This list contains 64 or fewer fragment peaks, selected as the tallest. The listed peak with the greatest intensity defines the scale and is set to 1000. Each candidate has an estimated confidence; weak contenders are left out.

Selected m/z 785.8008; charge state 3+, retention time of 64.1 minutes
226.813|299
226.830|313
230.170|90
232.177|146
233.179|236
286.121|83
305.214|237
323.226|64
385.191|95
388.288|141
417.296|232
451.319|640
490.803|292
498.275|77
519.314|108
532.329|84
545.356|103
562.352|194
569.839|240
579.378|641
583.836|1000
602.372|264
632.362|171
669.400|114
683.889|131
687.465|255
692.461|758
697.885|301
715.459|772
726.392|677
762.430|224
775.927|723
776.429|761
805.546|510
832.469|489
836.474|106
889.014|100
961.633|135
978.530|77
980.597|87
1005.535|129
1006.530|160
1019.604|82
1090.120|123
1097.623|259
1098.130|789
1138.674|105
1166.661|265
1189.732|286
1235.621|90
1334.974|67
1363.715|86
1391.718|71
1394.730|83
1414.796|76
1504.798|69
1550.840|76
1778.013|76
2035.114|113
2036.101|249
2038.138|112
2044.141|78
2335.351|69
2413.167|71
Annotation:
y1: 451.319
y2: 579.378
y3: 692.461
y4: 805.546
y6: 961.633
y8: 1189.732
b3: 980.597
b3^2: 490.803
b4^2: 519.314
b5: 1166.661
b5^2: 583.836
b6^2: 632.362
b7^2: 697.885
b8^2: 726.392
b9: 1550.840
b9^2: 775.927
b10^2: 832.469
b11^2: 889.014
y2-17: 562.352
b4-18: 1019.604
a5: 1138.674
internal PMG: 286.121
internal PMGV: 385.191
internal PMGVI: 498.275
intact tag: 305.214
b9^2 M+1: 776.429
Candidates:
#1 [+304.2071]-NK[+304.2071]EGEPMGVIIQK[+304.2071] (almost certain)
Mods: a TMTpro tag on the N-terminus, a TMTpro tag on K2 and a TMTpro tag on K13; Precursor mass error: -0.3 ppm; Backbone bonds with an ion: 10 of 12; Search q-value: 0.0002

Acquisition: Protease used: trypsin. MS used: Orbitrap Fusion Lumos.